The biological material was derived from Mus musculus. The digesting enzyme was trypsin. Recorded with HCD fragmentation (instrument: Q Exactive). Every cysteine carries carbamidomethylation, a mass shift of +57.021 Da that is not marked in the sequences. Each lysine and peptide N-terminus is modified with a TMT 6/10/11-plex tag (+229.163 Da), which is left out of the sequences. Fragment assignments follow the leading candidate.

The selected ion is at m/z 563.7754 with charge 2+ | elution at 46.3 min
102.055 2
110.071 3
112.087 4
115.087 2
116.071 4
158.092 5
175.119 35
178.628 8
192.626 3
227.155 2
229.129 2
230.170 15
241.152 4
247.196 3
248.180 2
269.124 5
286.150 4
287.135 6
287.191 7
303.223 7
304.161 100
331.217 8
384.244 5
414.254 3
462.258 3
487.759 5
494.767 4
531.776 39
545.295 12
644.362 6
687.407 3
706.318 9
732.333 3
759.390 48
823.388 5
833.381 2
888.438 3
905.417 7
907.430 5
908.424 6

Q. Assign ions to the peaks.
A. immonium E = 102.055, immonium R-NH3 = 112.087, y_1-NH3 = 158.092, y_1 = 175.119, intact tag = 230.170, y_2-H2O = 286.150, y_2-NH3 = 287.135, a_1 = 303.223, y_2 = 304.161, b_1 = 331.217, b_2 = 462.258, parent-CH4SO²⁺ = 531.776, b_3-CH4SO = 545.295, b_4-CH4SO = 644.362, y_6-CH4SO = 732.333, b_5-CH4SO = 759.390, b_5 = 823.388, b_6-CH4SO = 888.438

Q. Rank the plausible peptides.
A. TMM[+15.9949]VDER
Chance of being right: 90%

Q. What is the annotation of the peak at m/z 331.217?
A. m/z 331.217 = b_1; the first residue (T), charge 1+.